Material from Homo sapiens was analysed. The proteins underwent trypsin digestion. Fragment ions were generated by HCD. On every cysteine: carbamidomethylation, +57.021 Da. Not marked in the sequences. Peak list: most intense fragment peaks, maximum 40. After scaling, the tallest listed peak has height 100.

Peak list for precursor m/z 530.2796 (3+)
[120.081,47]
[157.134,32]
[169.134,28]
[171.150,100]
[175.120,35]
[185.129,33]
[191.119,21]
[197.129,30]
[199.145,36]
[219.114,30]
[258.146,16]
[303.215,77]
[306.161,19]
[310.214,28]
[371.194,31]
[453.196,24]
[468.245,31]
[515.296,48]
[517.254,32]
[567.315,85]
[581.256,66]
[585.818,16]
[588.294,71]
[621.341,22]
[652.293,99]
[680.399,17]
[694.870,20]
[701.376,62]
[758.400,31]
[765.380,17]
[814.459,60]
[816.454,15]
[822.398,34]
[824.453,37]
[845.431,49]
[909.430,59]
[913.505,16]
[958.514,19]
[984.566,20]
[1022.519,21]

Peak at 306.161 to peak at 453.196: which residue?
The spacing comes out at 147.035. That corresponds to methionine (M) with oxidation, residue mass 147.035.

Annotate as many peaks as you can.
175.12: y1 +R, 306.16: y2 +M, 453.20: y3 +M[Oxidation], 581.26: y4 +Q, 652.29: y5 +A, 765.38: y6 +L, 822.40: y7 +G, 909.43: y8 +S, 1022.52: y9 +L, 185.13: b2 +LA, 371.19: b4 +AD, 468.25: b5 +P, 567.32: b6 +V, 680.40: b7 +L, 824.45: b9 +SG, 517.25: y4-CH4SO, 588.29: y5-CH4SO, 701.38: y6-CH4SO, 758.40: y7-CH4SO, 845.43: y8-CH4SO, 958.51: y9-CH4SO, 157.13: a2, 169.13: PV-CO internal, 197.13: PV internal, 258.15: LSG internal, 310.21: PVL internal

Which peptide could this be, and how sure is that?
* LAADPVLSGLAQM[Oxidation]MR, 85%
* LAADPVLSGLAQMM[Oxidation]R, 10%
Localization is not certain.

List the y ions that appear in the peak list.
y1, y2, y3, y4, y5, y6, y7, y8 and y9.

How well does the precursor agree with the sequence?
Using the theoretical m/z of 530.2777, one obtains an error of +3.6 ppm.